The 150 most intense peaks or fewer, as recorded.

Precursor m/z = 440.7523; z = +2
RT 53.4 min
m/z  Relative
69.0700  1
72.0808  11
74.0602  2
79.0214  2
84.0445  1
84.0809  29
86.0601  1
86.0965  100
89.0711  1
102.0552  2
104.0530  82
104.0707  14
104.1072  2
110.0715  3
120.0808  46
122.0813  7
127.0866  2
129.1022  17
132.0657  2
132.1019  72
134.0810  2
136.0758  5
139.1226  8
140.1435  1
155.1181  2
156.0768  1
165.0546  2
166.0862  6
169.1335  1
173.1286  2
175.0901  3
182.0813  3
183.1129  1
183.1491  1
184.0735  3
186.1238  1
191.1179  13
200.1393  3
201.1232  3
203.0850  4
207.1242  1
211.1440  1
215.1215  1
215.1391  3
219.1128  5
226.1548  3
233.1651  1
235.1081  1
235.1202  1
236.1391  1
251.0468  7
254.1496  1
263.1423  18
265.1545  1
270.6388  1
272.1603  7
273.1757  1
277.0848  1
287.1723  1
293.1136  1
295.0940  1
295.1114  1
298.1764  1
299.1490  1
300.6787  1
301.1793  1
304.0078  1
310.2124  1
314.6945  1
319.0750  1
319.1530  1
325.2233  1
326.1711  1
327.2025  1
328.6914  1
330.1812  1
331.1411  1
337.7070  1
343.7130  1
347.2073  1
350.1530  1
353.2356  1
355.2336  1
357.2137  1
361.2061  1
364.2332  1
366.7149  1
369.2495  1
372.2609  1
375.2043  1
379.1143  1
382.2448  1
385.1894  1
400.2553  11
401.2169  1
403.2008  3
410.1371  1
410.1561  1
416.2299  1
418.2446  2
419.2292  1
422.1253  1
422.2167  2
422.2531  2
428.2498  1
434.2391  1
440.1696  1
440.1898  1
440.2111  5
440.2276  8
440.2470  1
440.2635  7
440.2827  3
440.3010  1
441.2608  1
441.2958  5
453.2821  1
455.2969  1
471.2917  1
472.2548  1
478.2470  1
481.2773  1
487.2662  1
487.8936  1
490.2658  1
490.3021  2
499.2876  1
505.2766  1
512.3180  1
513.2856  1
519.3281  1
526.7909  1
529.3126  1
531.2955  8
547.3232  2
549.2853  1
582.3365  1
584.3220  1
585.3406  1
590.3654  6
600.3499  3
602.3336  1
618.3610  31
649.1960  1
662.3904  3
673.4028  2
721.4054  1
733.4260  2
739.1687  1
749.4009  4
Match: FAKSLAML 0.99
Modifications: none | Formula: C41H69N9O10S | Theoretical neutral mass: 879.4888 Da | Intensity explained: 67% | Bond coverage: 7 of 7 | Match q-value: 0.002 | From protein: Sorting nexin-1 (SNX1, Q13596) | Protein's organism: Homo sapiens | Precursor neutral mass: 879.490 Da | Residues the ladder does not order: none
Ion assignments: {"132.1019": "y1", "263.1423": "y2", "662.3904": "y6", "733.4260": "y7", "219.1128": "b2", "347.2073": "b3", "434.2391": "b4", "547.3232": "b5", "618.3610": "b6", "749.4009": "b7", "375.2043": "b7++", "330.1812": "b3-NH3", "416.2299": "b4-H2O", "529.3126": "b5-H2O", "600.3499": "b6-H2O", "300.6787": "b6-H2O++", "191.1179": "a2", "519.3281": "a5", "590.3654": "a6", "721.4054": "a7", "173.1286": "internal SL-CO", "175.0901": "internal AM-CO", "183.1129": "internal SL-H2O", "200.1393": "internal AK", "201.1232": "internal SL", "203.0850": "internal AM", "254.1496": "internal SLA-H2O", "272.1603": "internal SLA", "287.1723": "internal AKS", "400.2553": "internal AKSL", "403.2008": "internal SLAM", "84.0809": "K-NH3 immonium", "86.0965": "L/I immonium", "104.0530": "M immonium", "120.0808": "F immonium"}

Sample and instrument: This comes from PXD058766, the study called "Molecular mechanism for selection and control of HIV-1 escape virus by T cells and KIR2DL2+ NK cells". Organisms in this study: Homo sapiens and Human immunodeficiency virus 1. The sample: strain: CD4.221-C*12:02; material: B lymphoblastoid cells; treatment: HIV-1 NL4-3 PolV472A infection; genotype: virus Pol V472A mutant; time: 3 days post infection; extract: HLA class I peptides (W6/32 immunoprecipitation); fraction: odd fraction pool. Prep note: protease digestion skipped. Spectrometer: Q Exactive HF.